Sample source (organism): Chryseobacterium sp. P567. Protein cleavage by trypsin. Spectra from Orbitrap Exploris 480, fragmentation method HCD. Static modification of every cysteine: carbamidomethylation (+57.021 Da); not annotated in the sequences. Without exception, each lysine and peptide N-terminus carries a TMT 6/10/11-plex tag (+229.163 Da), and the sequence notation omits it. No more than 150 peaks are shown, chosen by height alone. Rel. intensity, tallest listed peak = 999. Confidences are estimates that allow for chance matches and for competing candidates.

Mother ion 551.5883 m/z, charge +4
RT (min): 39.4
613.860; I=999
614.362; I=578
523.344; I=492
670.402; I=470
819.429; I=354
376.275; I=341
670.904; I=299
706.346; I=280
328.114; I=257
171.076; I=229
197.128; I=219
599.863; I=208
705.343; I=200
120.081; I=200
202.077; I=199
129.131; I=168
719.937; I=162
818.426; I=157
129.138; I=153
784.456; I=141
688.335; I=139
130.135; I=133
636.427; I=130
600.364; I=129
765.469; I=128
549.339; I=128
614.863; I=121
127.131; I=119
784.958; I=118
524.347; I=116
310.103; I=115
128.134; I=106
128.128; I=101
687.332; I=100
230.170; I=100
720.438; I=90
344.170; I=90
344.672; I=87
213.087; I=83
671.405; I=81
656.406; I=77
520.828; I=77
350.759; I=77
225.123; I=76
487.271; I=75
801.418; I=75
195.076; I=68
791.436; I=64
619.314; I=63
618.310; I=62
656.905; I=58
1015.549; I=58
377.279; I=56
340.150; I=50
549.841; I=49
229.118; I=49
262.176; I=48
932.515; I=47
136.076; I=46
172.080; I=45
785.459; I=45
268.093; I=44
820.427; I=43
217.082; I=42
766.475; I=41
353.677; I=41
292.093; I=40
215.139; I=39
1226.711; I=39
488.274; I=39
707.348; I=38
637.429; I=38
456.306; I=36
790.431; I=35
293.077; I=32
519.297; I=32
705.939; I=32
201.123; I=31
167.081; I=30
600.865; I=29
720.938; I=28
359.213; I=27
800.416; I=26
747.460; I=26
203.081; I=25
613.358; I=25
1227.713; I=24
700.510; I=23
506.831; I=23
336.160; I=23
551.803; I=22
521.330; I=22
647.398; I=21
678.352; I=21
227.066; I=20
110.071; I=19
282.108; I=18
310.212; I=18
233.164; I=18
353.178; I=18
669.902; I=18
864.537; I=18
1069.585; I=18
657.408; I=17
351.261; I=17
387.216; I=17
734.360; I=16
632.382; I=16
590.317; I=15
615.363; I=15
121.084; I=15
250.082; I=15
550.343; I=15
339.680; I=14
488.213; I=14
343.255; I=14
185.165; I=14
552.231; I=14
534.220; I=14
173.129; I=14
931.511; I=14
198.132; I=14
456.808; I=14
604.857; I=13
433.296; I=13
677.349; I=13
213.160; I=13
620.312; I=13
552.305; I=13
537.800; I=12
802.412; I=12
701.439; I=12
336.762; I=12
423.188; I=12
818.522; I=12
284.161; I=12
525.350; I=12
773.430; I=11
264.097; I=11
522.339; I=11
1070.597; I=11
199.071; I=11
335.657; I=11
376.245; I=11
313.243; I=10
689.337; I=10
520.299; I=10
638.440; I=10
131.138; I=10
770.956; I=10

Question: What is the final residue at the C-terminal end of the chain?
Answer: Lysine (K)

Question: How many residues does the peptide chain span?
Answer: Length: 13 residues.

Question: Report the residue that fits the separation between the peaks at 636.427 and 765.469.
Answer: The spacing of 129.042 matches glutamate (E), whose residue mass is 129.043.

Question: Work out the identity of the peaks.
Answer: 376.28 (y1); 523.34 (y2); 262.18 (y2^2); 636.43 (y3); 765.47 (y4); 864.54 (y5); 343.26 (b1); 700.51 (b2); 350.76 (b2^2); 456.31 (b4^2); 520.83 (b5^2); 549.34 (b6^2); 1226.71 (b7); 613.86 (b7^2); 670.40 (b8^2); 719.94 (b9^2); 784.46 (b10^2); 747.46 (y4-H2O); 604.86 (b7-H2O^2); 185.17 (internal IV-CO); 201.12 (internal VE-CO); 213.16 (internal IV); 229.12 (internal VE); 120.08 (immonium F); 230.17 (whole tag); 127.13 (reporter); 128.13 (reporter); 128.13 (reporter); 129.13 (reporter); 129.14 (reporter); 130.14 (reporter); 131.14 (reporter); 121.08 (immonium F iso1); 351.26 (b2^2 iso1); 377.28 (y1 iso1); 456.81 (b4^2 iso1); 521.33 (b5^2 iso1); 524.35 (y2 iso1); 525.35 (y2 iso2); 549.84 (b6^2 iso1); 550.34 (b6^2 iso2); 614.36 (b7^2 iso1); 614.86 (b7^2 iso2); 615.36 (b7^2 iso3); 637.43 (y3 iso1); 670.90 (b8^2 iso1); 671.41 (b8^2 iso2); 720.44 (b9^2 iso1); 720.94 (b9^2 iso2); 766.48 (y4 iso1); 784.96 (b10^2 iso1); 785.46 (b10^2 iso2); 1227.71 (b7 iso1)

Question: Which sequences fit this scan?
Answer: LKPNEGEIVEIFK 99%

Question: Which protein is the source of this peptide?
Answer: tRNA-specific 2-thiouridylase MnmA (mnmA, A0AAD0YXP4, Chryseobacterium indologenes), residues 215 to 227.

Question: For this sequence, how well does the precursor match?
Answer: The theoretical value, m/z 551.5881, yields a relative error of +0.4 ppm.